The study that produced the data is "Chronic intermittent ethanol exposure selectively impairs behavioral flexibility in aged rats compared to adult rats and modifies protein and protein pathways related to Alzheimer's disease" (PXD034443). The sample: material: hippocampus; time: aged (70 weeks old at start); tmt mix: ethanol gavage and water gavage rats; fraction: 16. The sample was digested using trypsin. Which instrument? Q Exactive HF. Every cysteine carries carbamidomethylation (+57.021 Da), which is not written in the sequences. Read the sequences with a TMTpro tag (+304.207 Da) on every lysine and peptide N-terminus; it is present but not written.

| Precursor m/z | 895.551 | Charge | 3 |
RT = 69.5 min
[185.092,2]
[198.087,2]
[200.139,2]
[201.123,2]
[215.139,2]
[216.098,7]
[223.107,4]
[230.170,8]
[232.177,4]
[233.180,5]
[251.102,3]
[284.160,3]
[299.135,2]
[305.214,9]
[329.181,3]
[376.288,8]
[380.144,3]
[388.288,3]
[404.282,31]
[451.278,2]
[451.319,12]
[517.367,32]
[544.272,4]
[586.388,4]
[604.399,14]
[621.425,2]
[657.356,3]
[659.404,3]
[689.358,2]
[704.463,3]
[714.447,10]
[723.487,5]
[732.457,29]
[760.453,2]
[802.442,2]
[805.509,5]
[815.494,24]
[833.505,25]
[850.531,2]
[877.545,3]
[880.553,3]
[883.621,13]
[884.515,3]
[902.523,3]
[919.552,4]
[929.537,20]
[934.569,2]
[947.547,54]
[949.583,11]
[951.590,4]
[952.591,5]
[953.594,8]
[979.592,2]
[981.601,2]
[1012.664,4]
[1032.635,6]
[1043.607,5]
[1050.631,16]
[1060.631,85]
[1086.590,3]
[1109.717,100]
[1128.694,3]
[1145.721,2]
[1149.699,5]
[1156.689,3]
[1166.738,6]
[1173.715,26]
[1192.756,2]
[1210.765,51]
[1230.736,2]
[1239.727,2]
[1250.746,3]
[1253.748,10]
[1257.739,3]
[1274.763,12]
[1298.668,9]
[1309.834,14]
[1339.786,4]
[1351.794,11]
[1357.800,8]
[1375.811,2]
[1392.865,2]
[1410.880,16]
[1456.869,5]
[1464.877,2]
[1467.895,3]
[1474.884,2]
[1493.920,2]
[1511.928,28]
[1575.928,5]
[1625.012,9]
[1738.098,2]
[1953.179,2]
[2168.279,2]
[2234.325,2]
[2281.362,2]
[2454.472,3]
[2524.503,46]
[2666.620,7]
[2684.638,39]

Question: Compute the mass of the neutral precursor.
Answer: It comes to 2683.631 Da, via (m/z − 1.00728) × 3.

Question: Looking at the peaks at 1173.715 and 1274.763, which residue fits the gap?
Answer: Delta = 101.048; match: threonine (T) (residue mass 101.048).

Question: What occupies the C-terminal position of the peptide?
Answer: The residue is lysine (K).

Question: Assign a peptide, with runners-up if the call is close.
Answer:
1) VISQTNLITTVTPEKK [0.99]

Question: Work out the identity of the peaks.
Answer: y4 (1109.717), b7 (1060.631), b6 (947.547), y5 (1210.765), precursor (2684.638), b2 (517.367), b1 (404.282), b4 (732.457), y8 (1511.928), b8 (1173.715), b5 (833.505), b5-H2O (815.494), b6-H2O (929.537), y7 (1410.880), y6 (1309.834), b3 (604.399), y2 (883.621), b9 (1274.763), y1 (451.319), b4-H2O (714.447), y9 (1625.012), cleaved tag (305.214), b10-H2O (1357.800), a1 (376.288), int. SQ (216.098), a7 (1032.635), b12 (1575.928), b7-NH3 (1043.607), b11-H2O (1456.869), a5 (805.509), a6 (919.552), y3 (1012.664), b3-H2O (586.388), b8-NH3 (1156.689), int. PEK (659.404), int. ISQ (329.181), a4 (704.463), b9-NH3 (1257.739), int. TPEK (760.453), y8-H2O (1493.920), b10 (1375.811), int. IS (201.123), y14 (2168.279), y10 (1738.098), int. SQ-H2O (198.087), b15 (2234.325), y12 (1953.179), b11 (1474.884), y5-H2O (1192.756), y7-H2O (1392.865), a8 (1145.721), y15 (2281.362), int. IT (215.139)

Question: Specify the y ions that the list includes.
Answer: y1, y2, y3, y4, y5, y6, y7, y8, y9, y10, y12, y14 and y15.

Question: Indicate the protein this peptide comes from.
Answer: Erythrocyte membrane protein band 4.1-like 3 (Epb41l3, A6KF70), residues 479 to 494; the same sequence is also encoded elsewhere (other genes: 2).

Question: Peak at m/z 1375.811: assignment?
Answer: At m/z 1375.811 the ion is b10, which denotes the first 10 residues (VISQTNLITT), charge 1+.